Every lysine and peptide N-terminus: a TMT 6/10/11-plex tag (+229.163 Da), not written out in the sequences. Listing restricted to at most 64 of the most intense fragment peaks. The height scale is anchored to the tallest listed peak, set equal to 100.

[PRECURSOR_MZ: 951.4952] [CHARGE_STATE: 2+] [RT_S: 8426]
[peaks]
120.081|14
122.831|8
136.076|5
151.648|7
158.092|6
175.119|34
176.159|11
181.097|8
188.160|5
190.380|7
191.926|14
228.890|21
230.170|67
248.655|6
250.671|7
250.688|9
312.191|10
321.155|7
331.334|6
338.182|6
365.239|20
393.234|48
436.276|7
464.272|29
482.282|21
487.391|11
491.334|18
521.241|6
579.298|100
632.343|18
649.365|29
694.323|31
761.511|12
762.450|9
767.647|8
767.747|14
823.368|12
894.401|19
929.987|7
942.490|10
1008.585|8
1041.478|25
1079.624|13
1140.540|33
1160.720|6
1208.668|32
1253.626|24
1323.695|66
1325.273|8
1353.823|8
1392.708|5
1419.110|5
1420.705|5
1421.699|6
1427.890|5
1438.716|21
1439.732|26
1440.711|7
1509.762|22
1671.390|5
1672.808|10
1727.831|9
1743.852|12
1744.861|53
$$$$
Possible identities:
#1 YAN(deam)DEAFVIPTLYR | 0.99
Modifications: deamidation on N3; Elemental formula: C86[13C]4H133N18[15N]O26; Calculated monoisotopic mass: 1900.9774 Da; Error: -0.8 ppm; Backbone bonds with an ion: 11 of 13; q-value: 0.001; Measured neutral mass: 1900.976 Da; Residues whose order the peaks leave open: P10-L12
Assignments:
120.08 immonium F
136.08 immonium Y
158.09 y1-NH3
175.12 y1
230.17 intact tag
312.19 IPT internal
321.16 y2-NH3
338.18 y2
365.24 a1
393.23 b1
436.28 a2
464.27 b2
579.30 b3
632.34 y5-NH3
649.37 y5
694.32 b4
762.45 y6
823.37 b5
894.40 b6
942.49 p-H2O++
1008.59 y8
1041.48 b7
1079.62 y9
1140.54 b8
1208.67 y10
1253.63 b9
1323.70 y11
1420.71 y12-H2O
1421.70 y12-NH3
1438.72 y12
1439.73 y12 M+1
1509.76 y13

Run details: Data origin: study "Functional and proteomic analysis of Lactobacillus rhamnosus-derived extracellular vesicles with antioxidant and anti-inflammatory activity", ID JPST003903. Sample: Lacticaseibacillus rhamnosus. Experimental condition: strain: BS-Pro-8 (KCTC 15876BP); material: bacterial vesicles (extracellular vesicles and cell-derived vesicles, pooled); method: TMT 6-plex, nano-LC C18, Orbitrap Exploris 480; tmt channels: extracellular vesicles and cell-derived vesicles. Protein cleavage by trypsin. Frag. method: HCD.